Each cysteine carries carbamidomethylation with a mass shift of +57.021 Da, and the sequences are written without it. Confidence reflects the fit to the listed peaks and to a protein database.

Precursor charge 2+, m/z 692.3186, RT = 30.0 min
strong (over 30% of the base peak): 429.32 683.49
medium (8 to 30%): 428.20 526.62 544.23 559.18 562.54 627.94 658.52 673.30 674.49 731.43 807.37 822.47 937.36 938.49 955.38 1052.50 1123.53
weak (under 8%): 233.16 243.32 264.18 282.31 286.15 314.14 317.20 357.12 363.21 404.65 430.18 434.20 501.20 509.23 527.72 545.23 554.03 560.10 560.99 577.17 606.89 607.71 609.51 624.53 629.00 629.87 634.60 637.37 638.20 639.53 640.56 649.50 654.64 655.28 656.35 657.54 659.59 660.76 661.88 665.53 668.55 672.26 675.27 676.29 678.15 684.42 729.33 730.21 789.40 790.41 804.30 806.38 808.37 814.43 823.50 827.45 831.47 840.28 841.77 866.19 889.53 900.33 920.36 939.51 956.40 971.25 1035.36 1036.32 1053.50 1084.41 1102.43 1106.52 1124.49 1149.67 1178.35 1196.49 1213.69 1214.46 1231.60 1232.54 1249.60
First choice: EMANMK(+6)EDFEK(+6)
Confidence: 0.99
Other contenders: nothing close
Elemental formula: C45[13C]12H90N14O21S2 | Bonds covered: 10 of 10 | Protein match: Myosin-4 (Myh4, Q5SX39) | Residues: 852-862 | Precursor neutral mass: 1382.623 Da | Residues the ladder does not order: none
What each peak is: 233.16 -> a2, 264.18 -> y2-H2O, 282.31 -> y2, 428.20 -> b4-H2O, 429.32 -> y3, 430.18 -> y3 iso1, 526.62 -> y8^2, 544.23 -> y4, 545.23 -> y4 iso1, 559.18 -> b5-H2O, 562.54 -> y9^2, 577.17 -> b5, 627.94 -> y10^2, 655.28 -> y5-H2O, 673.30 -> y5, 683.49 -> precursor-H2O^2, 789.40 -> y6-H2O, 807.37 -> y6, 808.37 -> y6 iso1, 822.47 -> b7-H2O, 823.50 -> b7-H2O iso1, 840.28 -> b7, 920.36 -> y7-H2O, 937.36 -> b8-H2O, 938.49 -> y7, 939.51 -> y7 iso1, 955.38 -> b8, 956.40 -> b8 iso1, 1052.50 -> y8, 1053.50 -> y8 iso1, 1084.41 -> b9-H2O, 1102.43 -> b9, 1123.53 -> y9, 1124.49 -> y9 iso1, 1214.46 -> b10-NH3, 1231.60 -> b10, 1232.54 -> b10 iso1

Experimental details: The analysed material came from Mus musculus. Conditions of this sample: treatment: pulsed SILAC heavy lysine diet. The proteins underwent trypsin digestion. The experiment used CID for fragmentation. Expect fragment mass errors of up to 0.5 m/z.